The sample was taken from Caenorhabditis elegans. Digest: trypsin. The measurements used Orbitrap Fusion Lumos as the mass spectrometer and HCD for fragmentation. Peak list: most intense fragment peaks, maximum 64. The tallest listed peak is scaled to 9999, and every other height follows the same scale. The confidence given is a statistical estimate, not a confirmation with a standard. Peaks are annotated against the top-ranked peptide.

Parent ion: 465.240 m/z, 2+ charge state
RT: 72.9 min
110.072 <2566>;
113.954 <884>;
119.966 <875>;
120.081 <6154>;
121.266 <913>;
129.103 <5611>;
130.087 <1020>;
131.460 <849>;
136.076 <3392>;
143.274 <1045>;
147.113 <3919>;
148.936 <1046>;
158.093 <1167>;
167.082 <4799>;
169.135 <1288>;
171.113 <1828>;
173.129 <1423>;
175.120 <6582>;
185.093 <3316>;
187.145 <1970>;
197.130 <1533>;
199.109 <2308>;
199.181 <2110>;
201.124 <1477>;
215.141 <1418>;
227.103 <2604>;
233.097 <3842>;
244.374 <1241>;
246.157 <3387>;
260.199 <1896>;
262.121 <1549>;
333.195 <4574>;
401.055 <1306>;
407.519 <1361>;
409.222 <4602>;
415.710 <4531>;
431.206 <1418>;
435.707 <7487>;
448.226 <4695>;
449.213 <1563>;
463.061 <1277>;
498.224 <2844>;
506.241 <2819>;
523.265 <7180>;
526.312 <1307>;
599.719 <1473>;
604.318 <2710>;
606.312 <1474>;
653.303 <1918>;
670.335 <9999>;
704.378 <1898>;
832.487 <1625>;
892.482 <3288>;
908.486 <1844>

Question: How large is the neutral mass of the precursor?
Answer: From (m/z − 1.00728) × 2 we get 928.465 Da.

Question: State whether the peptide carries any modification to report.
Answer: Modifications to report: none.

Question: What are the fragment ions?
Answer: y1 147.11; y2 333.20; y3 448.23; y5 604.32; y7++ 415.71; b2 197.13; y1-H2O 129.10; y1-NH3 130.09; a2 169.14

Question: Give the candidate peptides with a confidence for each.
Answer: VPEGVDWK (prob. 0.99)

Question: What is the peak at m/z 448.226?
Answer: m/z 448.226 represents y3, namely the last 3 residues (DWK), charge 1+.

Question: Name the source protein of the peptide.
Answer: Alanine--glyoxylate aminotransferase (agxt-1, Q94055), residues 343 to 350.

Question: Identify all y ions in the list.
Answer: y1, y2, y3, y5 and y7.